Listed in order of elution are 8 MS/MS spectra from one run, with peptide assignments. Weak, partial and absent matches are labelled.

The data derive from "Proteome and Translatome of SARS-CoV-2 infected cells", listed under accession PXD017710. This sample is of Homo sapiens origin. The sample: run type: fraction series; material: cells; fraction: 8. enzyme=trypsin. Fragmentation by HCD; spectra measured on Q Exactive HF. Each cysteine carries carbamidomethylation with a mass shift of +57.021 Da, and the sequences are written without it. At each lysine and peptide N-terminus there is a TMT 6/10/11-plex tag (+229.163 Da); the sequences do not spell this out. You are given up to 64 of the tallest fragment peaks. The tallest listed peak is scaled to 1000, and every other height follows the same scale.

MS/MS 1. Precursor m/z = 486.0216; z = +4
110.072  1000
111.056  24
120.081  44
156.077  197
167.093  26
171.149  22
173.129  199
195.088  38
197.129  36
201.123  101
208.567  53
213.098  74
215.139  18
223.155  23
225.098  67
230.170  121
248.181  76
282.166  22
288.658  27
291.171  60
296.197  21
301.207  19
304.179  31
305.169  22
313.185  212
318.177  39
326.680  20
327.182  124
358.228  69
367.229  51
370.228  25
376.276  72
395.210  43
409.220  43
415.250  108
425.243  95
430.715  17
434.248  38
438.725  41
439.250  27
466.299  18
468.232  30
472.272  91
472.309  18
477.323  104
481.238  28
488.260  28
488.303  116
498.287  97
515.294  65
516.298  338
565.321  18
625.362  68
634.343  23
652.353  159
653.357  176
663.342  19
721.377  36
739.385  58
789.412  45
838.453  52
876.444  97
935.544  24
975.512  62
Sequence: QGTHITVVSHSRPVGH (almost certain, 99%)
Modifications: only the fixed ones | Protein match: Pyruvate dehydrogenase E1 component subunit beta, mitochondrial (PDHB, P11177) | Location: 233-248 | Precursor neutral mass: 1940.057 Da | Cleavage: one end was not made by the enzyme | Residues the ladder does not order: I5-T6, P13-V14
Fragment ions:
110.072  1000 <imm H>
111.056  24 <?>
120.081  44 <?>
156.077  197 <y1>
167.093  26 <?>
171.149  22 <?>
173.129  199 <internal TV-CO>
195.088  38 <y2-H2O>
197.129  36 <internal PV>
201.123  101 <internal TV>
208.567  53 <?>
213.098  74 <y2>
215.139  18 <internal IT>
223.155  23 <?>
225.098  67 <internal SH>
230.170  121 <tag ion>
248.181  76 <?>
282.166  22 <?>
288.658  27 <?>
291.171  60 <?>
296.197  21 <?>
301.207  19 <?>
304.179  31 <?>
305.169  22 <?>
313.185  212 <?>
318.177  39 <b4-H2O^2>
326.680  20 <y6^2>
327.182  124 <b4^2>
358.228  69 <b1>
367.229  51 <?>
370.228  25 <?>
376.276  72 <?>
395.210  43 <y7^2>
409.220  43 <y4>
415.250  108 <b2>
425.243  95 <b6-H2O^2>
430.715  17 <?>
434.248  38 <b6^2>
438.725  41 <y8^2>
439.250  27 <?>
466.299  18 <?>
468.232  30 <internal SHSR>
472.272  91 <?>
472.309  18 <?>
477.323  104 <?>
481.238  28 <?>
488.260  28 <y9^2>
488.303  116 <a3>
498.287  97 <b3-H2O>
515.294  65 <?>
516.298  338 <b3>
565.321  18 <y5>
625.362  68 <a4>
634.343  23 <y6-H2O>
652.353  159 <y6>
653.357  176 <b4>
663.342  19 <?>
721.377  36 <?>
739.385  58 <?>
789.412  45 <y7>
838.453  52 <?>
876.444  97 <y8>
935.544  24 <?>
975.512  62 <y9>

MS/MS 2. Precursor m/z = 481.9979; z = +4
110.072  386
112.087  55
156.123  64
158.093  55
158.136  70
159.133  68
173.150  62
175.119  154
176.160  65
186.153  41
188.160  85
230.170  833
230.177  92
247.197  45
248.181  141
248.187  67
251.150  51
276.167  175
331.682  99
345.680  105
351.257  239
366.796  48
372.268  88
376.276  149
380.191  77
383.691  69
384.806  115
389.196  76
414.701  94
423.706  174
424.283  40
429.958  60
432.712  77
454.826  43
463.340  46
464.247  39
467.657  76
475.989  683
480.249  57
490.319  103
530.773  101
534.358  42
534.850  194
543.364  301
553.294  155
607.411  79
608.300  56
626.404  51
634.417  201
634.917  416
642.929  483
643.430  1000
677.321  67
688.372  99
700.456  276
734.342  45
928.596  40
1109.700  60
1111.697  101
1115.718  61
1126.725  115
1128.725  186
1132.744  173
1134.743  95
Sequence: none found
Precursor neutral mass: 1923.962 Da

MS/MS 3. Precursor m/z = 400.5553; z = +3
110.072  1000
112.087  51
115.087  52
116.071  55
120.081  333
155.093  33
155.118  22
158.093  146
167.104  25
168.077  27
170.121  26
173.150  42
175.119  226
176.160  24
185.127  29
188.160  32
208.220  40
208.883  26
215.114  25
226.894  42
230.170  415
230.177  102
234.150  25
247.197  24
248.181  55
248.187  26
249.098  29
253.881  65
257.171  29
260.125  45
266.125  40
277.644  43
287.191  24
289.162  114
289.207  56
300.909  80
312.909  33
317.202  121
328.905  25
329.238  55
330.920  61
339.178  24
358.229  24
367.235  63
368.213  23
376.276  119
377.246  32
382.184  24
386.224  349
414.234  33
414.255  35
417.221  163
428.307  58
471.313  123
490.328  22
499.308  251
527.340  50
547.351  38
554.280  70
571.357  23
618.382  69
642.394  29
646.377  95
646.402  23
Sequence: SS(-18.01)LFHQGGR (highly likely, 85%)
Modifications: dehydration on S2 | Protein match: Nucleoporin Nup43 (NUP43, Q8NFH3) | Location: 299-307 | Precursor neutral mass: 1198.644 Da | Residues the ladder does not order: none
Fragment ions:
110.072  1000 <imm H>
112.087  51 <imm R-NH3>
115.087  52 <?>
116.071  55 <?>
120.081  333 <imm F>
155.093  33 <?>
155.118  22 <?>
158.093  146 <y1-NH3>
167.104  25 <?>
168.077  27 <?>
170.121  26 <?>
173.150  42 <?>
175.119  226 <y1>
176.160  24 <?>
185.127  29 <?>
188.160  32 <?>
208.220  40 <?>
208.883  26 <?>
215.114  25 <y2-NH3>
226.894  42 <?>
230.170  415 <tag ion>
230.177  102 <?>
234.150  25 <?>
247.197  24 <?>
248.181  55 <?>
248.187  26 <?>
249.098  29 <?>
253.881  65 <?>
257.171  29 <?>
260.125  45 <?>
266.125  40 <internal HQ>
277.644  43 <y5^2>
287.191  24 <?>
289.162  114 <y3>
289.207  56 <a1>
300.909  80 <?>
312.909  33 <?>
317.202  121 <b1>
328.905  25 <?>
329.238  55 <?>
330.920  61 <?>
339.178  24 <?>
358.229  24 <a2>
367.235  63 <?>
368.213  23 <b2-H2O>
376.276  119 <?>
377.246  32 <?>
382.184  24 <?>
386.224  349 <b2>
414.234  33 <?>
414.255  35 <?>
417.221  163 <y4>
428.307  58 <?>
471.313  123 <a3>
490.328  22 <?>
499.308  251 <b3>
527.340  50 <?>
547.351  38 <?>
554.280  70 <y5>
571.357  23 <?>
618.382  69 <a4>
642.394  29 <?>
646.377  95 <b4>
646.402  23 <?>

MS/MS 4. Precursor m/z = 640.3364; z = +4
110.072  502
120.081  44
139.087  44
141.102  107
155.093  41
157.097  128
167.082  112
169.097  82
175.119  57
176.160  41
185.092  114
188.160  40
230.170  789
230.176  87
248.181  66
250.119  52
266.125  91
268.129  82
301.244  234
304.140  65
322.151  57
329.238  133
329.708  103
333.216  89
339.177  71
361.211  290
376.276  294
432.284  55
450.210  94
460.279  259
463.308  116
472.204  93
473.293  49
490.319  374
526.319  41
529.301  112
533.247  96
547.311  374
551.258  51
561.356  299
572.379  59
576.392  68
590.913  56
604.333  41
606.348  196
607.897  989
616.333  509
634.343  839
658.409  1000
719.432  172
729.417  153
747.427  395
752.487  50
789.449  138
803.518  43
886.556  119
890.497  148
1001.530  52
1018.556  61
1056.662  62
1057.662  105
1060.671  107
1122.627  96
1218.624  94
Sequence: MVSSLPSTADPSHQTMPANK with an M+1 precursor (almost certain, 99%)
Modifications: only the fixed ones | Protein match: SPATS2-like protein (SPATS2L, Q9NUQ6) | Location: 407-426 | Precursor neutral mass: 2557.316 Da (M+1 peak) | Residues the ladder does not order: P6-D10, P11-H13
Fragment ions:
110.072  502 <imm H>
120.081  44 <?>
139.087  44 <?>
141.102  107 <internal PA-CO>
155.093  41 <?>
157.097  128 <internal PS-CO>
167.082  112 <internal PS-H2O>
169.097  82 <internal PA>
175.119  57 <?>
176.160  41 <?>
185.092  114 <internal PS>
188.160  40 <?>
230.170  789 <tag ion>
230.176  87 <?>
248.181  66 <?>
250.119  52 <?>
266.125  91 <internal HQ>
268.129  82 <?>
301.244  234 <?>
304.140  65 <internal PSH-H2O>
322.151  57 <internal PSH>
329.238  133 <?>
329.708  103 <y4^2>
333.216  89 <a1>
339.177  71 <?>
361.211  290 <b1>
376.276  294 <y1>
432.284  55 <a2>
450.210  94 <internal PSHQ>
460.279  259 <b2>
463.308  116 <?>
472.204  93 <internal PSTAD>
473.293  49 <y2-NH3>
490.319  374 <y2>
526.319  41 <?>
529.301  112 <b3-H2O>
533.247  96 <?>
547.311  374 <b3>
551.258  51 <internal PSHQT>
561.356  299 <y3>
572.379  59 <?>
576.392  68 <?>
590.913  56 <?>
604.333  41 <?>
606.348  196 <a4>
607.897  989 <?>
616.333  509 <b4-H2O>
634.343  839 <b4>
658.409  1000 <y4>
719.432  172 <a5>
729.417  153 <b5-H2O>
747.427  395 <b5>
752.487  50 <?>
789.449  138 <y5>
803.518  43 <?>
886.556  119 <?>
890.497  148 <y6>
1001.530  52 <y7-NH3>
1018.556  61 <y7>
1056.662  62 <?>
1057.662  105 <?>
1060.671  107 <?>
1122.627  96 <?>
1218.624  94 <b10>

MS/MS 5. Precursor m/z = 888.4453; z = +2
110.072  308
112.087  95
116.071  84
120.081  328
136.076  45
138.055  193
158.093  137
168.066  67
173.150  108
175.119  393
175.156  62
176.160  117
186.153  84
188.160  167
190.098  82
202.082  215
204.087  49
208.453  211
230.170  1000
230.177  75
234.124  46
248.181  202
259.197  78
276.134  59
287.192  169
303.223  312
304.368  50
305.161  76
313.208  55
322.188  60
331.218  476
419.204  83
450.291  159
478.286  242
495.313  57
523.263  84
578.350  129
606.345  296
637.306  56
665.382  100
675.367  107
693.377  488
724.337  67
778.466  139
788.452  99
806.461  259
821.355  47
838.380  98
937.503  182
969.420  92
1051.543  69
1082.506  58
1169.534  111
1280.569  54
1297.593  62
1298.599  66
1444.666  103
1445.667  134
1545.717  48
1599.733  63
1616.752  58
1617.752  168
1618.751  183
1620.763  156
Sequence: TFQSLMNSNSNFR with an M+1 precursor (almost certain, 99%)
Modifications: only the fixed ones | Protein match: Rho guanine nucleotide exchange factor 5 (ARHGEF5, Q12774) | Location: 1277-1289 | Precursor neutral mass: 1774.876 Da (M+1 peak) | Residues the ladder does not order: S10-N11
Fragment ions:
110.072  308 <?>
112.087  95 <imm R-NH3>
116.071  84 <?>
120.081  328 <imm F>
136.076  45 <?>
138.055  193 <?>
158.093  137 <y1-NH3>
168.066  67 <?>
173.150  108 <?>
175.119  393 <y1>
175.156  62 <?>
176.160  117 <?>
186.153  84 <?>
188.160  167 <?>
190.098  82 <?>
202.082  215 <internal NS>
204.087  49 <?>
208.453  211 <?>
230.170  1000 <tag ion>
230.177  75 <?>
234.124  46 <?>
248.181  202 <?>
259.197  78 <?>
276.134  59 <internal FQ>
287.192  169 <?>
303.223  312 <a1>
304.368  50 <?>
305.161  76 <y2-NH3>
313.208  55 <?>
322.188  60 <y2>
331.218  476 <b1>
419.204  83 <y3-NH3>
450.291  159 <a2>
478.286  242 <b2>
495.313  57 <?>
523.263  84 <y4>
578.350  129 <a3>
606.345  296 <b3>
637.306  56 <y5>
665.382  100 <a4>
675.367  107 <b4-H2O>
693.377  488 <b4>
724.337  67 <y6>
778.466  139 <a5>
788.452  99 <b5-H2O>
806.461  259 <b5>
821.355  47 <y7-NH3>
838.380  98 <y7>
937.503  182 <b6>
969.420  92 <y8>
1051.543  69 <b7>
1082.506  58 <y9>
1169.534  111 <y10>
1280.569  54 <y11-NH3>
1297.593  62 <y11>
1298.599  66 <y11 isotope>
1444.666  103 <y12>
1445.667  134 <y12 isotope>
1545.717  48 <?>
1599.733  63 <?>
1616.752  58 <?>
1617.752  168 <?>
1618.751  183 <?>
1620.763  156 <?>

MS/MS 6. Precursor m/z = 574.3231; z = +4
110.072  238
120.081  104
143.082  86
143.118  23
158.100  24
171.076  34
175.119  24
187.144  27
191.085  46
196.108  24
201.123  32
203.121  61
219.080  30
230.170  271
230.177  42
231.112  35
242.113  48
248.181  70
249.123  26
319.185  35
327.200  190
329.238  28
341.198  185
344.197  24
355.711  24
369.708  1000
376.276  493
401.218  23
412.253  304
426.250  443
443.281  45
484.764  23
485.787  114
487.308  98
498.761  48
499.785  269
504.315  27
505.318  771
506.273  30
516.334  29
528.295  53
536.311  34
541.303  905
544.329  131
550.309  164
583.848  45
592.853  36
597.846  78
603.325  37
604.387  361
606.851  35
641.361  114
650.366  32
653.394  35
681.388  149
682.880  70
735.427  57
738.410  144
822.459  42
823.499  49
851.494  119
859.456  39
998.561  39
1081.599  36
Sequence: VNTHGIFTISTASMVEK with an M+1 precursor (almost certain, 99%)
Modifications: only the fixed ones | Protein match: Heat shock protein 105 kDa (HSPH1, Q92598) | Location: 484-500 | Precursor neutral mass: 2293.263 Da (M+1 peak) | Residues the ladder does not order: T11-A12
Fragment ions:
110.072  238 <imm H>
120.081  104 <imm F>
143.082  86 <?>
143.118  23 <?>
158.100  24 <?>
171.076  34 <?>
175.119  24 <?>
187.144  27 <?>
191.085  46 <internal SM-CO>
196.108  24 <?>
201.123  32 <internal IS>
203.121  61 <?>
219.080  30 <internal SM>
230.170  271 <tag ion>
230.177  42 <?>
231.112  35 <internal FT-H2O>
242.113  48 <?>
248.181  70 <?>
249.123  26 <internal FT>
319.185  35 <?>
327.200  190 <?>
329.238  28 <b1>
341.198  185 <b4^2>
344.197  24 <?>
355.711  24 <?>
369.708  1000 <b5^2>
376.276  493 <y1>
401.218  23 <?>
412.253  304 <?>
426.250  443 <b6^2>
443.281  45 <b2>
484.764  23 <?>
485.787  114 <?>
487.308  98 <y2-H2O>
498.761  48 <?>
499.785  269 <b7^2>
504.315  27 <?>
505.318  771 <y2>
506.273  30 <?>
516.334  29 <a3>
528.295  53 <?>
536.311  34 <?>
541.303  905 <b8-H2O^2>
544.329  131 <b3>
550.309  164 <b8^2>
583.848  45 <?>
592.853  36 <?>
597.846  78 <b9-H2O^2>
603.325  37 <?>
604.387  361 <y3>
606.851  35 <b9^2>
641.361  114 <b10-H2O^2>
650.366  32 <b10^2>
653.394  35 <a4>
681.388  149 <b4>
682.880  70 <?>
735.427  57 <y4>
738.410  144 <b5>
822.459  42 <y5>
823.499  49 <a6>
851.494  119 <b6>
859.456  39 <?>
998.561  39 <b7>
1081.599  36 <b8-H2O>

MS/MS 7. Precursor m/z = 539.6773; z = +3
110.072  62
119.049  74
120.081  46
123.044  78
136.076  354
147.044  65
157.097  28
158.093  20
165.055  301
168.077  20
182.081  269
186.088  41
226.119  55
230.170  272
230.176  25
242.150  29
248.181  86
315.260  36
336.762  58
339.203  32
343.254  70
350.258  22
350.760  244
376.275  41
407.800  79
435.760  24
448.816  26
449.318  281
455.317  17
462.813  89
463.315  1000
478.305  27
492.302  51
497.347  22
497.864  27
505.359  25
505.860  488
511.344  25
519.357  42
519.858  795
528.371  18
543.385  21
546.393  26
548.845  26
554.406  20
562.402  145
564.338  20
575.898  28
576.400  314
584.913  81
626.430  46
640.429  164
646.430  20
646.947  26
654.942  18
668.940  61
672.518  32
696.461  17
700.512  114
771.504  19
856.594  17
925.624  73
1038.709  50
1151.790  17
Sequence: LKPQLLQGVY (almost certain, 99%)
Modifications: only the fixed ones | Precursor neutral mass: 1616.010 Da | Cleavage: one end was not made by the enzyme | Residues the ladder does not order: P3-Q4
Fragment ions:
110.072  62 <?>
119.049  74 <?>
120.081  46 <?>
123.044  78 <?>
136.076  354 <imm Y>
147.044  65 <?>
157.097  28 <internal GV>
158.093  20 <internal QG-CO>
165.055  301 <?>
168.077  20 <?>
182.081  269 <y1>
186.088  41 <internal QG>
226.119  55 <internal PQ>
230.170  272 <tag ion>
230.176  25 <?>
242.150  29 <internal QL>
248.181  86 <?>
315.260  36 <a1>
336.762  58 <?>
339.203  32 <internal PQL>
343.254  70 <b1>
350.258  22 <?>
350.760  244 <b2^2>
376.275  41 <?>
407.800  79 <?>
435.760  24 <?>
448.816  26 <?>
449.318  281 <?>
455.317  17 <internal KP>
462.813  89 <?>
463.315  1000 <b4^2>
478.305  27 <?>
492.302  51 <?>
497.347  22 <?>
497.864  27 <?>
505.359  25 <?>
505.860  488 <?>
511.344  25 <b5-NH3^2>
519.357  42 <?>
519.858  795 <b5^2>
528.371  18 <?>
543.385  21 <?>
546.393  26 <?>
548.845  26 <?>
554.406  20 <?>
562.402  145 <?>
564.338  20 <?>
575.898  28 <?>
576.400  314 <b6^2>
584.913  81 <?>
626.430  46 <?>
640.429  164 <b7^2>
646.430  20 <?>
646.947  26 <?>
654.942  18 <?>
668.940  61 <b8^2>
672.518  32 <a2>
696.461  17 <internal KPQL>
700.512  114 <b2>
771.504  19 <?>
856.594  17 <?>
925.624  73 <b4>
1038.709  50 <b5>
1151.790  17 <b6>

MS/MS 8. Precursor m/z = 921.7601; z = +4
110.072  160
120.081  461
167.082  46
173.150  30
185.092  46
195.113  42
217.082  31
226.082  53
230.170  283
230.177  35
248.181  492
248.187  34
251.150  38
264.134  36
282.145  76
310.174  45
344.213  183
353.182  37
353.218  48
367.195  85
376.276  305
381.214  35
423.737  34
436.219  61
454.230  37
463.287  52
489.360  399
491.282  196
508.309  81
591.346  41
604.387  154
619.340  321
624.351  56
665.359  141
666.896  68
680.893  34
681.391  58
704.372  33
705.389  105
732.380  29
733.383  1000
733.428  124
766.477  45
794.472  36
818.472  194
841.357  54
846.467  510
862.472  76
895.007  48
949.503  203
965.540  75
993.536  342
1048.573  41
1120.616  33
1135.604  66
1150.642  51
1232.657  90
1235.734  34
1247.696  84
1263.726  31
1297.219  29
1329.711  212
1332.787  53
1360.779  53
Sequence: GDVGLVAEN(+0.98)SRSTQRLMLPPPPLTASGVFSK (less likely, 35%); alternatively GDVGLVAENSRSTQ(+0.98)RLMLPPPPLTASGVFSK (less likely, 10%)
Precursor neutral mass: 3683.011 Da
Fragment ions, assuming the first:
110.072  160 <?>
120.081  461 <imm F>
167.082  46 <?>
173.150  30 <?>
185.092  46 <?>
195.113  42 <?>
217.082  31 <?>
226.082  53 <?>
230.170  283 <?>
230.177  35 <?>
248.181  492 <?>
248.187  34 <?>
251.150  38 <?>
264.134  36 <?>
282.145  76 <?>
310.174  45 <?>
344.213  183 <?>
353.182  37 <?>
353.218  48 <?>
367.195  85 <?>
376.276  305 <y1>
381.214  35 <?>
423.737  34 <?>
436.219  61 <?>
454.230  37 <?>
463.287  52 <?>
489.360  399 <?>
491.282  196 <?>
508.309  81 <?>
591.346  41 <?>
604.387  154 <?>
619.340  321 <?>
624.351  56 <?>
665.359  141 <?>
666.896  68 <y11^2>
680.893  34 <?>
681.391  58 <?>
704.372  33 <?>
705.389  105 <?>
732.380  29 <?>
733.383  1000 <?>
733.428  124 <?>
766.477  45 <y5>
794.472  36 <?>
818.472  194 <?>
841.357  54 <?>
846.467  510 <?>
862.472  76 <?>
895.007  48 <?>
949.503  203 <?>
965.540  75 <?>
993.536  342 <?>
1048.573  41 <?>
1120.616  33 <?>
1135.604  66 <?>
1150.642  51 <?>
1232.657  90 <?>
1235.734  34 <y10>
1247.696  84 <?>
1263.726  31 <?>
1297.219  29 <?>
1329.711  212 <?>
1332.787  53 <y11>
1360.779  53 <?>